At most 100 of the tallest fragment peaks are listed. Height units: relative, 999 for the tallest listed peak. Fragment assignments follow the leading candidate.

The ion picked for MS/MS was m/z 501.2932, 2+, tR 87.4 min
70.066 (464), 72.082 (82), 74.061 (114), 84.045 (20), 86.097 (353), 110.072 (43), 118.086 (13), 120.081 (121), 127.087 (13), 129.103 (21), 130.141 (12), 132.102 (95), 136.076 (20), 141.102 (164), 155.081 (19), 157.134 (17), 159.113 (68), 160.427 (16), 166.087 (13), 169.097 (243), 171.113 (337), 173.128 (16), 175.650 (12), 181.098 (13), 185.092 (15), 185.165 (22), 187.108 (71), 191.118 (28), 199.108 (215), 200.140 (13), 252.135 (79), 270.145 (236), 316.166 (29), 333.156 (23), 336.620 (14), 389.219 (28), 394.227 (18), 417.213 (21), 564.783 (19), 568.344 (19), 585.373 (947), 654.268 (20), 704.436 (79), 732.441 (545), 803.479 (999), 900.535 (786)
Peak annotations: 132.102 -> y1+, 585.373 -> y5+, 732.441 -> y6+, 803.479 -> y7+, 900.535 -> y8+, 199.108 -> b2+, 270.145 -> b3+, 417.213 -> b4+, 568.344 -> y5-NH3+, 181.098 -> b2-H2O+, 252.135 -> b3-H2O+, 74.061 -> a1+, 171.113 -> a2+, 389.219 -> a4+, 141.102 -> internal-PA-CO, 169.097 -> internal-PA, 316.166 -> internal-PAF, 70.066 -> immonium P, 86.097 -> immonium L/I, 120.081 -> immonium F
Possible peptides:
#1 TPAFPRSLL, very high
PTMs: none
Molecular formula: C47H76N12O12
Precursor mass error: +1.3 ppm
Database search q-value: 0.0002
Source protein: Lysine-specific demethylase 3B (KDM3B, Q7LBC6)
Location: 602-610
Protein's organism: Homo sapiens
Neutral mass: 1000.572 Da

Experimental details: The sample material stems from Homo sapiens. Sample conditions: material: ovarian tumor tissue; clinical group: high-grade serous ovarian carcinoma; extract: MHC class I immunoprecipitated peptides (W6/32). Protease: none. These spectra were measured on Q Exactive HF.